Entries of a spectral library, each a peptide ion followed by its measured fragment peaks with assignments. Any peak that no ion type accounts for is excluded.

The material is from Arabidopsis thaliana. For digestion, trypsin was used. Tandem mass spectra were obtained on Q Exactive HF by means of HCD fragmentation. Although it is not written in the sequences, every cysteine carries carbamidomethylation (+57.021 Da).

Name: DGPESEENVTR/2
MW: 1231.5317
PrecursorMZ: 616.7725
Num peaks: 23
145.060 49 a2
155.081 41 internal-GP
175.120 143 y1
199.108 184 internal-PE-CO
227.103 364 internal-PE
252.099 73 b3-H2O
270.109 159 b3
276.166 180 y2
284.125 36 internal-GPE
314.131 55 internal-PES
371.156 66 a4
375.234 69 y3
381.139 61 b4-H2O
399.147 131 b4
468.169 52 b5-H2O
489.274 176 y4
521.747 238 y9-H2O++
522.241 62 y9-NH3++
530.750 779 y9++
747.361 363 y6
834.394 999 y7
945.428 142 y8-H2O
963.437 205 y8
Chance of being right: 99%

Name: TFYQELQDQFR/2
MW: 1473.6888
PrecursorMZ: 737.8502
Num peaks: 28
101.071 76 immonium Q
120.081 265 immonium F
136.076 690 immonium Y
175.119 147 y1
221.128 999 a2
249.124 611 b2
258.108 84 internal-QE
292.130 312 internal-YQ
322.187 96 y2
394.176 27 b3-H2O
412.184 105 b3
421.169 127 internal-YQE
450.245 165 y3
523.258 38 y8-H2O++
565.269 207 y4
605.273 27 y9-NH3++
613.792 33 y9++
669.289 39 b5
676.301 34 y5-NH3
693.330 352 y5
806.414 398 y6
917.437 27 y7-H2O
918.438 32 y7-NH3
935.458 581 y7
1045.500 32 y8-H2O
1046.490 156 y8-NH3
1063.519 386 y8
1226.579 385 y9
Chance of being right: 99%

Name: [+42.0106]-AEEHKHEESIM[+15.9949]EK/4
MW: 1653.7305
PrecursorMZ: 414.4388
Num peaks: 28
102.055 290 immonium E
110.072 310 immonium H
114.055 524 b1
129.102 397 y1-H2O
130.087 202 y1-NH3
147.113 280 y1
231.098 126 internal-EE-CO
241.081 145 internal-EE-H2O
258.145 314 y2-H2O
259.094 55 internal-EE
266.160 63 internal-HK
267.108 94 internal-EH
276.156 214 y2
359.192 371 y3-CH4SO
423.190 999 y3
428.541 51 y10+++
514.568 200 y12+++
516.724 57 b8++
536.273 118 y4
551.235 385 b9-H2O++
559.309 53 y5-CH4SO
560.238 477 b9++
573.778 120 y9++
616.779 51 b10++
623.305 188 y5
642.310 56 y10++
688.350 49 y6-CH4SO
752.347 110 y6
Chance of being right: 99%

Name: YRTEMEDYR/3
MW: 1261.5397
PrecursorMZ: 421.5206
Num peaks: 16
102.055 296 immonium E
104.053 405 immonium M
136.076 783 immonium Y
158.093 61 y1-NH3
175.119 361 y1
231.099 63 internal-TE
303.147 105 b2-NH3
320.171 96 b2
321.159 63 y2-NH3
338.181 999 y2
453.211 235 y3
522.266 122 a4
550.260 746 b4
564.241 193 y4-H2O
582.248 345 y4
681.303 121 b5
Chance of being right: 99%